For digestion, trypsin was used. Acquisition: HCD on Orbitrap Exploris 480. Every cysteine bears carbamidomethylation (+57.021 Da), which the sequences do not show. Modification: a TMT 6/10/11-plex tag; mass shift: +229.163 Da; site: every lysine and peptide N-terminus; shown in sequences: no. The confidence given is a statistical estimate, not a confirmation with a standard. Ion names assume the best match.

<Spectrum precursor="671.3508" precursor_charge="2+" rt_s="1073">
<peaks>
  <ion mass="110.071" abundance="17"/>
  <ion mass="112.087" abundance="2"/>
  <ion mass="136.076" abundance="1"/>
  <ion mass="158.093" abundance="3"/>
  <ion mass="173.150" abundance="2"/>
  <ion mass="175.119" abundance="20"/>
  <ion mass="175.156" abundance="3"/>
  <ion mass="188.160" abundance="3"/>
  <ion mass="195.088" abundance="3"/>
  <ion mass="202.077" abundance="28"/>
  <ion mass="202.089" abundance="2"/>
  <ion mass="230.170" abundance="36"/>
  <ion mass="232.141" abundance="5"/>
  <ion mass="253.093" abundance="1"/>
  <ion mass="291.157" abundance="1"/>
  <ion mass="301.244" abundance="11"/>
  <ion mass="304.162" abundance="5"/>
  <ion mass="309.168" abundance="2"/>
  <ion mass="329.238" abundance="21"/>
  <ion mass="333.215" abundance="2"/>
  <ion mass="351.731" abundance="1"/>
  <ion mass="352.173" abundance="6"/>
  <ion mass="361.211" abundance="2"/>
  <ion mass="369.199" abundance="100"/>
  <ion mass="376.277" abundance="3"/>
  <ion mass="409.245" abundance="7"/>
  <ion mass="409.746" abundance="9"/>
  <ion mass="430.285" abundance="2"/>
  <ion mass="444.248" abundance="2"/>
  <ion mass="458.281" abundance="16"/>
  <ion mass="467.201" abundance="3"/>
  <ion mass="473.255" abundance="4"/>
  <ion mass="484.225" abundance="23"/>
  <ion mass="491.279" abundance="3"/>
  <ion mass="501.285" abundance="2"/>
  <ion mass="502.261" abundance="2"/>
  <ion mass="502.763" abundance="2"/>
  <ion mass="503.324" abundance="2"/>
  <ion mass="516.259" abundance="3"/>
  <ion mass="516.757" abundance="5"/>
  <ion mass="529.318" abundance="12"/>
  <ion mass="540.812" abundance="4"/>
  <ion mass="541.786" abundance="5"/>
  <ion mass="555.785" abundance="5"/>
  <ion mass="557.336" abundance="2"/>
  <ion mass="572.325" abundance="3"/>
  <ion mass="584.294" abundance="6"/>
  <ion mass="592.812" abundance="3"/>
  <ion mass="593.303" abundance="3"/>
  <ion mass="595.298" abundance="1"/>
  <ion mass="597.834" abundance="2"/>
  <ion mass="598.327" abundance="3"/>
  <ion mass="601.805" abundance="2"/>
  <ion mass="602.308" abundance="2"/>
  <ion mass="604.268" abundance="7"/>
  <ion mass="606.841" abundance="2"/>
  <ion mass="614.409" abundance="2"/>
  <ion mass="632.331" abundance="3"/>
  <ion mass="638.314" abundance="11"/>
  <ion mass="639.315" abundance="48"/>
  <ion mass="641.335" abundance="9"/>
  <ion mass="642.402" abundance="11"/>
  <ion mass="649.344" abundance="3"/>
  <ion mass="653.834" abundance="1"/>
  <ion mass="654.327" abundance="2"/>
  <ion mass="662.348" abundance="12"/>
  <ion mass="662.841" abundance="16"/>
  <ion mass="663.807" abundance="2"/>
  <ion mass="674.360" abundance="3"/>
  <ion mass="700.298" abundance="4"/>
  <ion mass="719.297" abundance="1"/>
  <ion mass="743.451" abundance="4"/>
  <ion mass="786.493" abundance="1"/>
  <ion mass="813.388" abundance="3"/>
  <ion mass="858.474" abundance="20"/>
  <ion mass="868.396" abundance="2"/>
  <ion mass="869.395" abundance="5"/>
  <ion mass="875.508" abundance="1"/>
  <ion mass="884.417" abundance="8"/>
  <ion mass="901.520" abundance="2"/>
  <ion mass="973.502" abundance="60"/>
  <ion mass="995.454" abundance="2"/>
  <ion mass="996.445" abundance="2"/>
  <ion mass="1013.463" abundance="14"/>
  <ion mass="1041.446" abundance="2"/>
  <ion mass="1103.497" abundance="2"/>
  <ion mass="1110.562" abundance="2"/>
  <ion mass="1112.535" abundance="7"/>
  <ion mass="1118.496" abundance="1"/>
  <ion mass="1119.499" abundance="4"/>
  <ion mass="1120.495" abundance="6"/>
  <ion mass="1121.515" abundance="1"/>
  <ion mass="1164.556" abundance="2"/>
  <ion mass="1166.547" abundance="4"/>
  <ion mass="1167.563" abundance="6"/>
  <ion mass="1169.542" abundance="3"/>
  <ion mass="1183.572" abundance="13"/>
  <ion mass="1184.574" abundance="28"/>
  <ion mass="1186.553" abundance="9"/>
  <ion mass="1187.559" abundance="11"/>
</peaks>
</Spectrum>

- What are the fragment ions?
  175.12 -> y1 +R, 232.14 -> y2 +G, 369.20 -> y3 +H, 484.23 -> y4 +D, 700.30 -> y6 +TD, 813.39 -> y7 +L, 884.42 -> y8 +A, 1013.46 -> y9 +E, 329.24 -> b1 +V, 458.28 -> b2 +E, 529.32 -> b3 +A, 642.40 -> b4 +L, 743.45 -> b5 +T, 858.47 -> b6 +D, 973.50 -> b7 +D, 1110.56 -> b8 +H, 555.79 -> b8^2+, 584.29 -> b9^2+ +G, 158.09 -> y1-NH3, 352.17 -> y3-NH3, 467.20 -> y4-NH3, 995.45 -> y9-H2O, 996.45 -> y9-NH3, 301.24 -> a1, 430.29 -> a2, 614.41 -> a4, 662.35 -> precursor-H2O^2+, 662.84 -> precursor-NH3^2+, 195.09 -> int. HG, 253.09 -> int. DH, 110.07 -> immonium H, 112.09 -> immonium R-NH3, 230.17 -> tag ion

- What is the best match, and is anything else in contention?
  VEALTDDHGR (prob. 99%)